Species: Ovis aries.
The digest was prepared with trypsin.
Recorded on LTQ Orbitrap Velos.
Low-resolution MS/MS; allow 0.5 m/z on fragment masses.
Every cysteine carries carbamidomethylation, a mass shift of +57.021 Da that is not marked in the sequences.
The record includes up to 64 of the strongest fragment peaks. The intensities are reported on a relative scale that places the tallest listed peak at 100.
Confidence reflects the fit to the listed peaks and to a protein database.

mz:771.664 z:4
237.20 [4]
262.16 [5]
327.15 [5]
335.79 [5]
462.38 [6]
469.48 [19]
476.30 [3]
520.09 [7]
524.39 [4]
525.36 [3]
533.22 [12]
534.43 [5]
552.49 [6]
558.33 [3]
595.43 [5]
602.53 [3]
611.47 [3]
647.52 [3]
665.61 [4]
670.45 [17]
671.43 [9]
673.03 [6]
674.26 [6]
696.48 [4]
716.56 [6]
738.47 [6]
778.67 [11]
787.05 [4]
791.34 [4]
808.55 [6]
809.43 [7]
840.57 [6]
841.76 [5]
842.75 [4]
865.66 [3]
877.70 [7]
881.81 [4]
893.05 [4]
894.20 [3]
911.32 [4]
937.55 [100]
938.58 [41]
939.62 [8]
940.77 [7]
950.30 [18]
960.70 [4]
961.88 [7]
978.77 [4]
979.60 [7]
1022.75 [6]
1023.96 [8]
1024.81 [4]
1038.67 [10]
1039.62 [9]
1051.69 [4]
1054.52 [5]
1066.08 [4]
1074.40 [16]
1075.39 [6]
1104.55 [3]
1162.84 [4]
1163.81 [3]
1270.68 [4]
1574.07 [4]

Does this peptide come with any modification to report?
None to report.

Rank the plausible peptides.
LLSHTLLVTLACHLPNDFTPAVHASLDK
Estimated probability: 99%

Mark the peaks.
m/z 262.16: y(2)
m/z 462.38: y(4)
m/z 533.22: y(5)
m/z 670.45: y(6)
m/z 335.79: y(6)++
m/z 840.57: y(8)
m/z 937.55: y(9)
m/z 469.48: y(9)++
m/z 1038.67: y(10)
m/z 881.81: y(16)++
m/z 552.49: b(5)
m/z 665.61: b(6)
m/z 778.67: b(7)
m/z 877.70: b(8)
m/z 978.77: b(9)
m/z 1162.84: b(11)
m/z 787.05: b(14)++
m/z 950.30: b(17)++
m/z 1074.40: b(19)++
m/z 647.52: b(6)-H2O
m/z 960.70: b(9)-H2O
m/z 671.43: y(6) 13C
m/z 938.58: y(9) 13C
m/z 1163.81: b(11) 13C

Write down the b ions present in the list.
b5, b6, b7, b8, b9, b11, b14, b17 and b19.